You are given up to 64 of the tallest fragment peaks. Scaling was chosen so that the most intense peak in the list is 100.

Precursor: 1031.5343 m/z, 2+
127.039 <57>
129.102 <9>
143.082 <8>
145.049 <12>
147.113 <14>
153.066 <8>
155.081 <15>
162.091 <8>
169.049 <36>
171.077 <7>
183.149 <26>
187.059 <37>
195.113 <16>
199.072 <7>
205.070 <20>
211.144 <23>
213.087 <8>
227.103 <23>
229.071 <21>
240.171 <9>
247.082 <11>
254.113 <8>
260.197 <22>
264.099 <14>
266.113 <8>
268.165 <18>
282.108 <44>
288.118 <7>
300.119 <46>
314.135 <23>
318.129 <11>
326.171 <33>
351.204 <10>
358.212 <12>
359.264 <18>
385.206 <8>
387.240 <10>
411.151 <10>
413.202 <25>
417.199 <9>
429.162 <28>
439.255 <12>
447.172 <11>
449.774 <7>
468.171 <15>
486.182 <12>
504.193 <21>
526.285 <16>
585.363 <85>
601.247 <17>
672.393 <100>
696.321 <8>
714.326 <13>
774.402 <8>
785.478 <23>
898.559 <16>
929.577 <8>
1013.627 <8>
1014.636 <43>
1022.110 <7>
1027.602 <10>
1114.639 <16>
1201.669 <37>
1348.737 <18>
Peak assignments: 147.11 -> y1, 260.20 -> y2, 359.26 -> y3, 585.36 -> y5, 672.39 -> y6, 785.48 -> y7, 898.56 -> y8, 1027.60 -> y9, 1114.64 -> y10, 1201.67 -> y11, 1348.74 -> y12, 318.13 -> b3, 447.17 -> b4, 504.19 -> b5, 601.25 -> b6, 714.33 -> b7, 129.10 -> y1-H2O, 199.07 -> b2-H2O, 300.12 -> b3-H2O, 429.16 -> b4-H2O, 486.18 -> b5-H2O, 696.32 -> b7-H2O, 155.08 -> int(GP), 183.15 -> int(PL-CO), 211.14 -> int(PL), 227.10 -> int(PE), 268.17 -> int(GPL), 288.12 -> int(TEG), 314.14 -> int(SPE), 326.17 -> int(PEV), 358.21 -> int(PLF), 413.20 -> int(SPEV), 417.20 -> int(SSEL), 439.26 -> int(PEVL)
Sequence: (+42.01)-SSTEGPLFSSELISPEVLK
How sure: 99%
Precursor mass error: +1.1 ppm
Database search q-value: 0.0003

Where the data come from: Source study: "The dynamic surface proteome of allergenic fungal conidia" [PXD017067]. Sample conditions: organism: Alternaria alternata; material: resting conidia. The proteins had been digested by trypsin. The spectra were recorded on Q Exactive.